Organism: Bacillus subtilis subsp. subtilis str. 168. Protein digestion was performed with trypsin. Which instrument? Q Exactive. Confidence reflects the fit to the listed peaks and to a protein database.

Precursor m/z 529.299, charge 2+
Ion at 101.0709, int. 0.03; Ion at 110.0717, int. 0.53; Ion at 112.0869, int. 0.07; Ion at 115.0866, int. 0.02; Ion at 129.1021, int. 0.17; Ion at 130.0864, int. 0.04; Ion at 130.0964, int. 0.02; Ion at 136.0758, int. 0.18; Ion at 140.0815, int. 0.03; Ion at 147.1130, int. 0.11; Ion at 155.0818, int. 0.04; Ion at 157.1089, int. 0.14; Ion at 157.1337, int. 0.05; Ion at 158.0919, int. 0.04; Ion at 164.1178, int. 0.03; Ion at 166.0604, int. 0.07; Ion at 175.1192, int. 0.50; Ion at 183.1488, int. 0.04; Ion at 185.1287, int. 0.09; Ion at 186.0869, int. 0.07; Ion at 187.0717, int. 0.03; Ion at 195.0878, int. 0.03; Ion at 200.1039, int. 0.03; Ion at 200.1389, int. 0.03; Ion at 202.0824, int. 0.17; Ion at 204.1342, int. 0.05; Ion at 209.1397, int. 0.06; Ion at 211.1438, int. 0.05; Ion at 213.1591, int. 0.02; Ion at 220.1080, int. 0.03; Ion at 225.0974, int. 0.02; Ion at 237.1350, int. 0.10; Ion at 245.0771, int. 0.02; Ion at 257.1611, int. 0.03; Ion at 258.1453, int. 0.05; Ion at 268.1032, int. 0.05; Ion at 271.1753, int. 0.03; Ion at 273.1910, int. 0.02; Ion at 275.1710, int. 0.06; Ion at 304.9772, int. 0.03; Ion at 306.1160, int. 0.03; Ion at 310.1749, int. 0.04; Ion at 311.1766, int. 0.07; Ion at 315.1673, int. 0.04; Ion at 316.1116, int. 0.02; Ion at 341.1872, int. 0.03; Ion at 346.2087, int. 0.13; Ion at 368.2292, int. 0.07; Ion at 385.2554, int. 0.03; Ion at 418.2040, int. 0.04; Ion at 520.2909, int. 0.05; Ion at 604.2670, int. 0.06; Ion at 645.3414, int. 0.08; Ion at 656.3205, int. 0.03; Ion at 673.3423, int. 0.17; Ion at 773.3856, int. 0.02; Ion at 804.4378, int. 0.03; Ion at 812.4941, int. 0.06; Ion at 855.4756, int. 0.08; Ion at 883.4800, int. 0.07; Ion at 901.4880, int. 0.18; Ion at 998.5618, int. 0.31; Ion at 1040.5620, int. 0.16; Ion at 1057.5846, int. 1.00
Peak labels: 175.1192 (y1 +R), 385.2554 (y3 +PL), 804.4378 (y8), 901.4880 (y9 +P), 673.3423 (b7), 883.4800 (b9 +PL), 157.1089 (y1-H2O), 158.0919 (y1-NH3), 271.1753 (y2-NH3), 368.2292 (y3-NH3), 237.1350 (b2-NH3), 656.3205 (b7-NH3), 520.2909 (p-H2O^2+), 1057.5846 (p), 186.0869 (internal-GAG), 200.1039 (internal-AGA), 112.0869 (immonium R-NH3), 136.0758 (immonium Y)
Match: RPGAGAYPLR (high)
Mods: none
Monoisotopic mass: 1056.5829 Da
Share of listed intensity explained: 46%
Bond coverage: 4 of 9
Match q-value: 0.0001
Source protein: Putative formate dehydrogenase YrhE (yrhE, Q795Y4)
Residues: 581-590
Neutral mass: 1056.583 Da